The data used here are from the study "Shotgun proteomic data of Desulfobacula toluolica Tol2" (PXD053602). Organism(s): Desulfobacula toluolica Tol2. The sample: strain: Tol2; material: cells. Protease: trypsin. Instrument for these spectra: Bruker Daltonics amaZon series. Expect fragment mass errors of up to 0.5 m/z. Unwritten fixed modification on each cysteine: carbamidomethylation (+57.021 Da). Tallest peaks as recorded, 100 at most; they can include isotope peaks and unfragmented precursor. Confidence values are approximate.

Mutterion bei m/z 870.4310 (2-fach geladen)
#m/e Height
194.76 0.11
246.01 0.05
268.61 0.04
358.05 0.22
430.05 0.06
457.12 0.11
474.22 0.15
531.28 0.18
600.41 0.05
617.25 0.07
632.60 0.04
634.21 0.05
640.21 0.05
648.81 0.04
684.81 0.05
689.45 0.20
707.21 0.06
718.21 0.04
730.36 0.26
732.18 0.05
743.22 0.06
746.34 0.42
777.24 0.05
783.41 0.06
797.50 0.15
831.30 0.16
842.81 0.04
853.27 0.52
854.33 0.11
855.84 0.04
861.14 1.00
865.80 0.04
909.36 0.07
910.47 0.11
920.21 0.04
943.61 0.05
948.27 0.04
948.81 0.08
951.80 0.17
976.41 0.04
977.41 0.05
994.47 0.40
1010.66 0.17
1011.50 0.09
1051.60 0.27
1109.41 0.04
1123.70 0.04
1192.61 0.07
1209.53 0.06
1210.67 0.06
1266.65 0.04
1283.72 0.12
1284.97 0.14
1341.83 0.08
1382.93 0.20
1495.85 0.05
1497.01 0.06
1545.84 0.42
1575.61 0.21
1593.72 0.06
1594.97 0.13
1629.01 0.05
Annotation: 246.01 is y2; 474.22 is y4; 531.28 is y5; 632.60 is y6; 689.45 is y7; 746.34 is y8; 909.36 is y9; 1010.66 is y10; 1123.70 is y11; 1283.72 is y12; 1382.93 is y13; 1545.84 is y14; 358.05 is b3; 457.12 is b4; 617.25 is b5; 730.36 is b6; 831.30 is b7; 994.47 is b8; 1051.60 is b9; 1209.53 is b11; 1593.72 is b15; 797.50 is b15++; 976.41 is b8-H2O; 1575.61 is b15-H2O; 861.14 is p-H2O++; 1011.50 is y10 isotope
Best match: GHYVCITYGGTGDLVK (almost certain)
Monoisotopic mass: 1738.8349 Da
Error: +7.2 ppm
Matched intensity: 65%
Bond coverage: 13 of 15
Source protein: Small ribosomal subunit protein bS6 (rpsF, K0NKH6)
Residues: 58-73
Organism: Desulfobacula toluolica
Precursor neutral mass: 1738.847 Da
Order not shown by the fragments: G1-H2, D13-L14